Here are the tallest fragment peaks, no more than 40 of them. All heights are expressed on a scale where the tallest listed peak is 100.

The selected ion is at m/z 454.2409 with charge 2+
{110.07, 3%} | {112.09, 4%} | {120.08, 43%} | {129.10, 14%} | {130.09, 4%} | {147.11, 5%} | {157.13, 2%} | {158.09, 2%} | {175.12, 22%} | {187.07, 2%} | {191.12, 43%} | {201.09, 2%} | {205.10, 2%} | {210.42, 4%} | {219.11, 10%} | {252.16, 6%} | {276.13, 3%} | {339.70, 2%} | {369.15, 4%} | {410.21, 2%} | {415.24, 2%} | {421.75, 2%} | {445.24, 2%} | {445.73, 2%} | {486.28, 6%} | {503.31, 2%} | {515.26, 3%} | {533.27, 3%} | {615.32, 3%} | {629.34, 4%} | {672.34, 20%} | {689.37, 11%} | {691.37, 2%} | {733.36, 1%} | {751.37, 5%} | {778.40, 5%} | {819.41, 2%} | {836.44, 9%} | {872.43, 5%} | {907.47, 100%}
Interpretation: AFGEATRR
Match confidence: very high
Calculated monoisotopic mass: 906.4672 Da
Bond coverage: 5 of 7
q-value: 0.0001
Species: Bacillus subtilis
Neutral mass: 906.467 Da
Residues the ladder does not order: A5-R7
Fragment annotation:
175.12,y1 +R
503.31,y4 +ATR
252.16,y4²⁺
689.37,y6 +GE
836.44,y7 +F
219.11,b2 +AF
276.13,b3 +G
733.36,b7
158.09,y1-NH3
415.24,y3-NH3
486.28,y4-NH3
615.32,y5-NH3
672.34,y6-NH3
819.41,y7-NH3
410.21,y7-NH3²⁺
191.12,a2
445.24,prec-H2O²⁺
907.47,prec
187.07,int GE
201.09,int EA
205.10,int FG
112.09,imm. R-NH3
120.08,imm. F

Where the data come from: Biological source: Bacillus subtilis subsp. subtilis str. 168. Sample conditions: strain: 168. Proteins were subjected to digestion with trypsin. The instrument used was Q Exactive.